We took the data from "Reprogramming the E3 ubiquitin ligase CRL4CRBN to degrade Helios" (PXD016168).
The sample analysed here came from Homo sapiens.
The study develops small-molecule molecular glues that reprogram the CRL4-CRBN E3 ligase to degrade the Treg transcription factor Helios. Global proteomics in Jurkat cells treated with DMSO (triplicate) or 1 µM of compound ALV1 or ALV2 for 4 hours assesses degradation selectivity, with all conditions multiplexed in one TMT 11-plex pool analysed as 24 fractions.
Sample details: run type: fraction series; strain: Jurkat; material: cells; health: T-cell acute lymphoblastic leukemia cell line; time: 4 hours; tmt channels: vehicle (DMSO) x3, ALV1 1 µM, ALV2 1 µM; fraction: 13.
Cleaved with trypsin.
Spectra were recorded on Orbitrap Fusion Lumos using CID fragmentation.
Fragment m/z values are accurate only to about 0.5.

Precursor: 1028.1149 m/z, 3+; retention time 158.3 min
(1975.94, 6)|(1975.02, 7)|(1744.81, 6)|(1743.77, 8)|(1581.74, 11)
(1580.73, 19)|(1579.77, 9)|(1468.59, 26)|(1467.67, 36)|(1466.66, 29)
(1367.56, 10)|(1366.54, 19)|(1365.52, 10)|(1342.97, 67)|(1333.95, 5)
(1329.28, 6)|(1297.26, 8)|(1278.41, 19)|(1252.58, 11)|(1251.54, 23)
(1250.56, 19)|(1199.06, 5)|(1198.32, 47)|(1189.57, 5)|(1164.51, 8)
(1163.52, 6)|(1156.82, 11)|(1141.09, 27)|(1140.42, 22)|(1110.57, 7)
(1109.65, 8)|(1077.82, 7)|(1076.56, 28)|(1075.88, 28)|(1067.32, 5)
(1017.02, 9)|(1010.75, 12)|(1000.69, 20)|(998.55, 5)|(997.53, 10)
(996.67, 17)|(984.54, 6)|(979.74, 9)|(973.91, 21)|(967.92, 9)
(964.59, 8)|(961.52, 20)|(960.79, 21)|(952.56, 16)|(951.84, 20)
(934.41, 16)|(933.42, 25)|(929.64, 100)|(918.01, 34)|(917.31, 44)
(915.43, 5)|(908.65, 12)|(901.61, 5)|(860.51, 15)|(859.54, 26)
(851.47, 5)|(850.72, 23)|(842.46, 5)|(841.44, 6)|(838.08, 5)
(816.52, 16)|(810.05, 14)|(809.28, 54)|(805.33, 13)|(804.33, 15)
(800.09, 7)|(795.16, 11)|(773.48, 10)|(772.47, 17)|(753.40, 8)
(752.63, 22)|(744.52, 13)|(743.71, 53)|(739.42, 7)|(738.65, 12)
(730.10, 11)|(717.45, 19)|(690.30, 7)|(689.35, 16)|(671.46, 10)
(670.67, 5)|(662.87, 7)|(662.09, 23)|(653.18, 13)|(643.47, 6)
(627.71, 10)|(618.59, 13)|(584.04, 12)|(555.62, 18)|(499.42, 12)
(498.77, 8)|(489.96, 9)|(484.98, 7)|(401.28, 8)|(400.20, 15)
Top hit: (tmt)-SYYESHLGSSYITDSMVEDC(cam)EPHF
Estimated probability: 99%
Mods: a TMT 6/10/11-plex tag on the N-terminus and carbamidomethylation on C20 | Chemical formula: C132[13C]4H193N30[15N]O47S2 | Theoretical neutral mass: 3081.3211 Da | Mass error: +0.6 ppm | Cleavages seen: 15 of 23 | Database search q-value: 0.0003 | From protein: Glycerophosphodiester phosphodiesterase 1 (GDE1, Q9NZC3) | Residues: 308-331 | Precursor neutral mass: 3081.323 Da | Residues the ladder does not order: S1-Y3, S5-H6, S10-Y11, M16-V17, C20-E21, P22-F24
Peak assignments: 400.20 y3, 689.35 y5, 804.33 y6, 933.42 y7, 1163.52 y9, 1250.56 y10, 1365.52 y11, 1466.66 y12, 1579.77 y13, 643.47 b3, 772.47 b4, 996.67 b6, 498.77 b6^2, 1109.65 b7, 555.62 b7^2, 584.04 b8^2, 627.71 b9^2, 752.63 b11^2, 809.28 b12^2, 917.31 b14^2, 960.79 b15^2, 1075.88 b17^2, 1140.42 b18^2, 841.44 b5-H2O, 800.09 b12-H2O^2, 850.72 b13-H2O^2, 1017.02 b16-H2O^2, 859.54 b5 or b13^2, 690.30 y5 13C, 773.48 b4 13C, 934.41 y7 13C, 997.53 b6 13C